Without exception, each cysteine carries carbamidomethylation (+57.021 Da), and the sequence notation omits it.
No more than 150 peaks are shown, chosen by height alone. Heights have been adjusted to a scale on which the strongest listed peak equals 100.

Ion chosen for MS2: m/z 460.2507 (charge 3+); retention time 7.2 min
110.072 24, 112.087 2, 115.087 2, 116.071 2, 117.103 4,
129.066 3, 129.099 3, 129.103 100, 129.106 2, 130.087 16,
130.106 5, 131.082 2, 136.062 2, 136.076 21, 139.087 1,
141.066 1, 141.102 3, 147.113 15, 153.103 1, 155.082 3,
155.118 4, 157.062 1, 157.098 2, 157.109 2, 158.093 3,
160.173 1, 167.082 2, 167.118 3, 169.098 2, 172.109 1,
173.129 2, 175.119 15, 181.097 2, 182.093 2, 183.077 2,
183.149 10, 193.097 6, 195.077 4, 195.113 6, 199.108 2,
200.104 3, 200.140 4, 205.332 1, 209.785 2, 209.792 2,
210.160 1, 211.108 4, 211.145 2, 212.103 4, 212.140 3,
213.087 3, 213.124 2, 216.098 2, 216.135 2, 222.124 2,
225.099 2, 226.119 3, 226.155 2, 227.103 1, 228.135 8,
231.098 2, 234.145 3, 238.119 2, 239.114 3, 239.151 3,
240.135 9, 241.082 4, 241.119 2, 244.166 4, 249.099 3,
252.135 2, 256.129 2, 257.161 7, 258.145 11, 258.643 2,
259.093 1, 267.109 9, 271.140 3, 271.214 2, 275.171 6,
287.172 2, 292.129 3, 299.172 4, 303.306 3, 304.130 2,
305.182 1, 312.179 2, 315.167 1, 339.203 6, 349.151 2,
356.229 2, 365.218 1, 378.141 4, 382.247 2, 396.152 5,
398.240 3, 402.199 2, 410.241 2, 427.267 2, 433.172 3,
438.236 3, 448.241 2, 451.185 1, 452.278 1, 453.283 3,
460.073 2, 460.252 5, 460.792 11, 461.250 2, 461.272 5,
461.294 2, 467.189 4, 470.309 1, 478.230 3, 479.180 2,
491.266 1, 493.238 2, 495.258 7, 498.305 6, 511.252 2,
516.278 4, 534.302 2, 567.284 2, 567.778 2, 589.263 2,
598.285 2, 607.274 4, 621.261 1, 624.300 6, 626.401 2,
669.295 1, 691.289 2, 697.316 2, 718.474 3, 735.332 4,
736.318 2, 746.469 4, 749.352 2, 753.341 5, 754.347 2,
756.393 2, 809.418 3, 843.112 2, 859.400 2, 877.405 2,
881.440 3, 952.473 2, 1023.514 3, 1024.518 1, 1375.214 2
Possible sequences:
1. KVQAAKEEGYQK 99%
Modifications: none
Elemental formula: C60H99N17O20
Theoretical neutral mass: 1377.7252 Da
Backbone bonds with an ion: 9 of 11
From protein: Centrosomal protein of 83 kDa (Cep83, Q9D5R3)
Taxon: Mus musculus
Precursor neutral mass: 1377.730 Da
Order not shown by the fragments: K1-Q3
Fragment annotation: 129.10 (y1-H2O), 136.08 (imm Y), 130.09 (y1-NH3), 147.11 (y1), 258.15 (y2-NH3), 495.26 (y4), 257.16 (y2-H2O), 624.30 (y5), 275.17 (y2), 498.31 (b5), 339.20 (b3-NH3), 130.11 (y1-H2O 13C), 753.34 (y6), 460.25 (parent 3+), 735.33 (y6-H2O), 299.17 (int VQA), 607.27 (y5-NH3), 211.11 (y3-NH3 2+), 271.14 (int QAA), 881.44 (y7), 438.24 (y3), 1023.51 (y9), 478.23 (y4-NH3), 211.15 (b2-NH3), 567.28 (y10-H2O 2+), 427.27 (b4), 356.23 (b3), 754.35 (y6 13C), 410.24 (b4-NH3), 736.32 (y6-NH3), 626.40 (b6), 567.78 (y10-NH3 2+), 952.47 (y8), 349.15 (int GYQ), 479.18 (int EEGY), 470.31 (a5), 210.16 (b2-H2O), 1024.52 (y9 13C)

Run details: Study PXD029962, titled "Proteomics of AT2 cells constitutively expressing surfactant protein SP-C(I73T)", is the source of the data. The material is from Mus musculus. Recorded for this sample: strain: C57BL/6J; material: isolated lung alveolar type 2 cells; genotype: Sftpc I73T knock-in with Emc3 deletion in AT2 cells (I73T/CreERT;Emc3 flox/flox). Peptides were generated by digestion with trypsin. Setup: Q Exactive HF, HCD.